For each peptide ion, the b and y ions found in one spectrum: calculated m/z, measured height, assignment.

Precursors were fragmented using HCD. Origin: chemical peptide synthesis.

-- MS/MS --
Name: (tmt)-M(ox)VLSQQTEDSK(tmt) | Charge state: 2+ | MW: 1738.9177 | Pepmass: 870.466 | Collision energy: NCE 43
376.276 : 30% = y1
377.206 : 29% = b1
463.308 : 100% = y2
476.274 : 9% = b2
578.335 : 20% = y3
589.358 : 3% = b3
676.390 : 1% = b4
707.377 : 11% = y4
804.449 : 1% = b5
808.425 : 12% = y5
936.484 : 5% = y6
1064.542 : 3% = y7
1151.574 : 5% = y8
1264.658 : 2% = y9
1363.727 : 1% = y10

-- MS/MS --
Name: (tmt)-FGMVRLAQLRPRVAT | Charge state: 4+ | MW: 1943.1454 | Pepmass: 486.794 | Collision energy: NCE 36
120.066 : 43% = y1
191.103 : 10% = y2
272.166 : 10% = y5++
377.239 : 10% = b1
406.759 : 5% = y7++
410.739 : 38% = b5++
434.260 : 86% = b2
446.272 : 10% = y4
467.281 : 14% = b6++
467.950 : 43% = b10+++
470.788 : 10% = y8++
500.301 : 5% = b11+++
502.799 : 38% = b7++
506.307 : 57% = y9++
523.312 : 14% = y14+++
543.325 : 90% = y5
552.334 : 14% = b12+++
562.849 : 71% = y10++
565.301 : 100% = b3
566.829 : 81% = b8++
623.371 : 29% = b9++
664.369 : 10% = b4

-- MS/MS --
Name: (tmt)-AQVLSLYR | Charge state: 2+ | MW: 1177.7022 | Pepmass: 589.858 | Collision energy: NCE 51
175.119 : 51% = y1
301.207 : 45% = b1
326.195 : 3% = y5++
338.182 : 7% = y2
429.266 : 100% = b2
451.266 : 3% = y3
528.334 : 58% = b3
538.298 : 4% = y4
641.418 : 20% = b4
651.382 : 3% = y5
728.450 : 9% = b5
750.451 : 2% = y6

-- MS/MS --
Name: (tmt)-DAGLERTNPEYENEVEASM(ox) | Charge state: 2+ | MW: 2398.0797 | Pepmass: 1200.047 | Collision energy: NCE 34
166.053 : 18% = y1
253.085 : 25% = y2
324.122 : 5% = y3
345.197 : 33% = b1
416.234 : 7% = b2
453.165 : 2% = y4
473.256 : 7% = b3
586.340 : 7% = b4
592.317 : 2% = b9++
656.838 : 20% = b10++
715.382 : 10% = b5
738.370 : 10% = b11++
802.891 : 23% = b12++
859.913 : 33% = b13++
871.484 : 3% = b6
924.434 : 100% = b14++
972.531 : 2% = b7
973.968 : 39% = b15++
1038.490 : 58% = b16++
1074.008 : 19% = b17++
1086.574 : 13% = b8
1117.524 : 8% = b18++
1312.669 : 6% = b10
1475.733 : 4% = b11
1604.775 : 3% = b12
1718.818 : 1% = b13
1847.861 : 3% = b14
1946.929 : 1% = b15

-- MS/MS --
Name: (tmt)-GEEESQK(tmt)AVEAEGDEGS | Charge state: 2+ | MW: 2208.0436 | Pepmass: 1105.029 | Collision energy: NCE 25
287.192 : 2% = b1
416.234 : 6% = b2
464.162 : 1% = y5
545.277 : 7% = b3
593.205 : 3% = y6
659.356 : 8% = b8++
664.242 : 9% = y7
674.319 : 10% = b4
708.890 : 20% = b9++
761.352 : 2% = b5
773.412 : 34% = b10++
793.285 : 8% = y8
808.930 : 20% = b11++
873.452 : 60% = b12++
889.410 : 5% = b6
901.962 : 9% = b13++
959.476 : 100% = b14++
963.390 : 4% = y10
1023.997 : 52% = b15++
1052.508 : 22% = b16++
1246.668 : 6% = b7
1416.773 : 9% = b9
1545.816 : 6% = b10
1616.853 : 2% = b11
1664.781 : 2% = y14

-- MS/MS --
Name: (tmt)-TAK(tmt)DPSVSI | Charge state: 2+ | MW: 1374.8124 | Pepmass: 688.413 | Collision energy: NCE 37
219.134 : 2% = y2
331.218 : 3% = b1
402.255 : 1% = b2
437.774 : 100% = b4++
486.300 : 2% = b5++
502.287 : 2% = y5
529.816 : 18% = b6++
579.350 : 11% = b7++
622.866 : 7% = b8++
874.540 : 3% = b4
1045.609 : 1% = y8

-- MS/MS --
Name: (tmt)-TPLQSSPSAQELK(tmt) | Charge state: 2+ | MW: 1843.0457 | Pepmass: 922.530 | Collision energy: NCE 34
331.218 : 100% = b1
376.276 : 44% = y1
489.360 : 30% = y2
501.295 : 5% = y7++
541.355 : 14% = b3
544.811 : 3% = y8++
618.402 : 18% = y3
669.413 : 24% = b4
746.461 : 17% = y4
756.445 : 17% = b5
757.425 : 24% = y12++
817.498 : 9% = y5
843.477 : 26% = b6
904.530 : 6% = y6
1001.583 : 57% = y7
1027.562 : 3% = b8
1088.615 : 18% = y8
1098.599 : 4% = b9
1175.647 : 20% = y9
1226.658 : 4% = b10
1303.706 : 6% = y10
1355.700 : 5% = b11
1468.785 : 4% = b12
1513.842 : 17% = y12

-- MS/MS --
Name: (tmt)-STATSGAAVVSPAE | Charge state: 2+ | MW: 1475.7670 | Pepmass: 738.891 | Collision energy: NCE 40
148.060 : 9% = y1
219.098 : 26% = y2
316.150 : 70% = y3
317.202 : 7% = b1
403.182 : 13% = y4
418.250 : 8% = b2
489.287 : 16% = b3
590.335 : 16% = b4
677.367 : 11% = b5
734.388 : 37% = b6
805.425 : 75% = b7
876.462 : 100% = b8
975.531 : 42% = b9
1074.599 : 9% = b10
1161.631 : 3% = b11

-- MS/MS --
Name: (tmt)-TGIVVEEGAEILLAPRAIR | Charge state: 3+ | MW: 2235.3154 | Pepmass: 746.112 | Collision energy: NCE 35
175.119 : 94% = y1
288.203 : 5% = y2
306.701 : 15% = y5++
331.218 : 24% = b1
342.219 : 12% = y6++
359.240 : 13% = y3
388.239 : 23% = b2
398.761 : 12% = y7++
455.303 : 16% = y8++
501.323 : 64% = b3
511.845 : 65% = y9++
515.341 : 1% = y4
576.367 : 10% = y10++
600.392 : 100% = b4
611.885 : 8% = y11++
612.394 : 33% = y5
640.396 : 61% = y12++
683.431 : 31% = y6
699.460 : 88% = b5
704.917 : 43% = y13++
769.438 : 24% = y14++
796.515 : 35% = y7
818.973 : 35% = y15++
828.503 : 68% = b6
868.507 : 47% = y16++
909.599 : 33% = y8
925.049 : 11% = y17++
939.549 : 11% = b16++
953.560 : 51% = y18++
957.545 : 42% = b7
975.067 : 26% = b17++
1014.567 : 36% = b8
1022.683 : 16% = y9
1031.609 : 53% = b18++
1085.604 : 31% = b9
1151.726 : 9% = y10
1214.647 : 94% = b10
1222.763 : 5% = y11
1279.784 : 11% = y12
1327.731 : 17% = b11
1408.827 : 6% = y13
1440.815 : 7% = b12
1537.870 : 5% = y14
1553.899 : 2% = b13
1624.936 : 2% = b14
1636.938 : 3% = y15

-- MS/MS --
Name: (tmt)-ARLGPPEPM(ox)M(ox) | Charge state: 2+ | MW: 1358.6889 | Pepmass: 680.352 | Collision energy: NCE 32
166.053 : 9% = y1
301.207 : 3% = b1
313.089 : 9% = y2
362.737 : 7% = b5++
410.141 : 47% = y3
411.263 : 11% = b6++
457.308 : 10% = b2
475.785 : 75% = b7++
524.311 : 39% = b8++
570.393 : 4% = b3
597.829 : 19% = b9++
724.467 : 4% = b5
733.290 : 2% = y6
821.519 : 2% = b6
950.562 : 100% = b7
1047.615 : 2% = b8

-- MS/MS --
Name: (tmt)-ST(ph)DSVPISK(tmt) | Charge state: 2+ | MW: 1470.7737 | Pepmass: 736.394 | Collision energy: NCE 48
317.202 : 61% = b1
376.276 : 66% = y1
463.308 : 96% = y2
576.392 : 13% = y3
613.243 : 12% = b3
673.445 : 100% = y4
772.513 : 6% = y5
859.545 : 7% = y6

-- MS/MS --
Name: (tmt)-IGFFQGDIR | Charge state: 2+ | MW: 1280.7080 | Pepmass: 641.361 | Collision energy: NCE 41
175.119 : 38% = y1
288.203 : 100% = y2
343.254 : 10% = b1
400.276 : 14% = b2
460.251 : 1% = y4
547.344 : 23% = b3
588.310 : 1% = y5
694.413 : 10% = b4
735.378 : 2% = y6
822.471 : 4% = b5
879.493 : 2% = b6
882.447 : 1% = y7
939.468 : 8% = y8
994.520 : 14% = b7

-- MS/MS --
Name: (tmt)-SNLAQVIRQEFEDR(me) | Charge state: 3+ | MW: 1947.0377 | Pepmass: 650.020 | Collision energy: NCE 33
189.135 : 100% = y1
304.162 : 78% = y2
317.202 : 6% = b1
431.245 : 7% = b2
433.204 : 2% = y3
497.241 : 3% = y7++
544.329 : 13% = b3
553.783 : 2% = y8++
556.343 : 16% = b8++
580.273 : 15% = y4
603.317 : 2% = y9++
615.366 : 14% = b4
620.372 : 3% = b9++
667.347 : 1% = y10++
684.893 : 21% = b10++
702.865 : 4% = y11++
709.315 : 5% = y5
743.425 : 19% = b5
758.428 : 7% = b11++
759.407 : 5% = y12++
816.429 : 4% = y13++
822.949 : 54% = b12++
837.374 : 8% = y6
842.493 : 10% = b6
880.462 : 67% = b13++
955.577 : 3% = b7